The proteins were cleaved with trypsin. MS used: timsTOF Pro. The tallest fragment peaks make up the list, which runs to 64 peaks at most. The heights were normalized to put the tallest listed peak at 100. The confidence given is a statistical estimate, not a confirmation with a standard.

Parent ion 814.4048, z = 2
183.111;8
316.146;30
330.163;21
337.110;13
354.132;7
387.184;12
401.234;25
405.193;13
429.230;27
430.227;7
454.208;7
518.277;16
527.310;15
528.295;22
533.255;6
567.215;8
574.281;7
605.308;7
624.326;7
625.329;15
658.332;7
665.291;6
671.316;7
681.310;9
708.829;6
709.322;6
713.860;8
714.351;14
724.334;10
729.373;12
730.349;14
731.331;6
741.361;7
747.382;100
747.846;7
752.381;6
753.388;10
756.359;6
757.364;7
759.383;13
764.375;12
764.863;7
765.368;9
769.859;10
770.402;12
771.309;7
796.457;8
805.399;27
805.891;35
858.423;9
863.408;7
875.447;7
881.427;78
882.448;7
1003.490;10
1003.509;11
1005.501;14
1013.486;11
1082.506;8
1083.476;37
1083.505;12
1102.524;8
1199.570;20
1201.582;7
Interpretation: VTDLVN(-nh3)QQQTLEEK - 0.80; else VTDLVNQ(-nh3)QQTLEEK - 0.05
Measured neutral mass: 1626.795 Da
Annotation (best match): b2-H2O+ at 183.111, b3+ at 316.146, internal TDL at 330.163, y3-H2O+ at 387.184, a4+ at 401.234, y3+ at 405.193, b4+ at 429.230, y4+ at 518.277, b5+ at 528.295, b6+ at 625.329, y12++ at 714.351, y6-H2O+ at 729.373, y6-NH3+ at 730.349, y6+ at 747.382, b7+ at 753.388, y13-NH3++ at 756.359, y13++ at 764.863, y13++ isotope at 765.368, parent-H2O++ at 805.399, parent-NH3++ at 805.891, y7-NH3+ at 858.423, b8-H2O+ at 863.408, y7+ at 875.447, b8+ at 881.427, y8+ at 1003.509, y9-H2O+ at 1082.506, y9-NH3+ at 1083.505, y10+ at 1199.570